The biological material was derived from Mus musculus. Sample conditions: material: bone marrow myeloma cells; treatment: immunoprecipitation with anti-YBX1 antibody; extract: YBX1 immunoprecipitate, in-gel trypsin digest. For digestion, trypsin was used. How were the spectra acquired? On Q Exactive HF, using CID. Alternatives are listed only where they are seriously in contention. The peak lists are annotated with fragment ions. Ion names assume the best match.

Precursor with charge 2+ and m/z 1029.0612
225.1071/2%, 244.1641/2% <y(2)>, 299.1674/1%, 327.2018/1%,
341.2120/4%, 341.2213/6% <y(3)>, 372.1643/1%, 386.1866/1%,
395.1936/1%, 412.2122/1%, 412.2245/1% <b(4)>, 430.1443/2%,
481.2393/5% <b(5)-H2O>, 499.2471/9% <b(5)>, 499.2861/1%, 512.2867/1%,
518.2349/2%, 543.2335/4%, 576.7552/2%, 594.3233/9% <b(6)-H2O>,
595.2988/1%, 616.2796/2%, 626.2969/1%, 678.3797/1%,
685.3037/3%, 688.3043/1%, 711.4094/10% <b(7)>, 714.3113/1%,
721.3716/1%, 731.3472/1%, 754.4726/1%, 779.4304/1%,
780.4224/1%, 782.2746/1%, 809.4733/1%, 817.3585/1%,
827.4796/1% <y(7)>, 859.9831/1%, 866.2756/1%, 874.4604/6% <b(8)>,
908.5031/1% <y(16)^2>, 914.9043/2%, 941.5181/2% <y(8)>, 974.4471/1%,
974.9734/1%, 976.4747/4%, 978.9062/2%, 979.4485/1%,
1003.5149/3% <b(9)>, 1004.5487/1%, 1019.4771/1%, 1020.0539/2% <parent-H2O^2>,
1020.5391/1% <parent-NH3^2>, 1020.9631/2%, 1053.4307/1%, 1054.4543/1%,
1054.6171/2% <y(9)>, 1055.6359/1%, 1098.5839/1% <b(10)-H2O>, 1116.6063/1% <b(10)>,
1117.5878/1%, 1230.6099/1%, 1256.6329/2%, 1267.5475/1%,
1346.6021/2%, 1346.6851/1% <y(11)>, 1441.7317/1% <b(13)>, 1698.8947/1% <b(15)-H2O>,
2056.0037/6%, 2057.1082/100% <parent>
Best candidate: (cam)-SPVASIVYELNPNFKPPK [likely]
Neutral mass: 2056.108 Da